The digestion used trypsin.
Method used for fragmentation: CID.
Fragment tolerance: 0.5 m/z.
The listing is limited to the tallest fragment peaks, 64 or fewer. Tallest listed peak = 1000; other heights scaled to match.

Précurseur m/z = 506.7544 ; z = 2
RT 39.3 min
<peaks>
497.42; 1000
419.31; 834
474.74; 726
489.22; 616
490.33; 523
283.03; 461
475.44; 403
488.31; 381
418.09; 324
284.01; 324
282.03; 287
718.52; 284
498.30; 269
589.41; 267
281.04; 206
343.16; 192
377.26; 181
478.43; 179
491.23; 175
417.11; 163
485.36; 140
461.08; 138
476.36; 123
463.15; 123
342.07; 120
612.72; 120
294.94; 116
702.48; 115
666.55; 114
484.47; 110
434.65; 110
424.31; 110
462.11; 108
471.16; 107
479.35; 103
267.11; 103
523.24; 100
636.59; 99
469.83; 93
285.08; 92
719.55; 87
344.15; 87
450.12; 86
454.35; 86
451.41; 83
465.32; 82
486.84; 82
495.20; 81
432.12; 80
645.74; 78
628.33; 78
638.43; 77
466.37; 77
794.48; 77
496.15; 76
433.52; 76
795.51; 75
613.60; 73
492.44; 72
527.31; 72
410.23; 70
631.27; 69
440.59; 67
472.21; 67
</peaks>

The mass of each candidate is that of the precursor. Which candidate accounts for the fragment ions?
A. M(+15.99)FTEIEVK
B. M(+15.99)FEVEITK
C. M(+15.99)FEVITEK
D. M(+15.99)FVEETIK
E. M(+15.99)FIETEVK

C
Count of matched b and y ions: 5 for A, 7 for B, 9 for C, 5 for D and 5 for E.

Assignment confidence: fairly confident, 95%
Identified fragments:
y3	377.26
y4	490.33
y5	589.41
y6	718.52
y7^2	433.52
b3	424.31
b4	523.24
a2	267.11
parent-18^2	497.42
y4 M+1	491.23
y6 M+1	719.55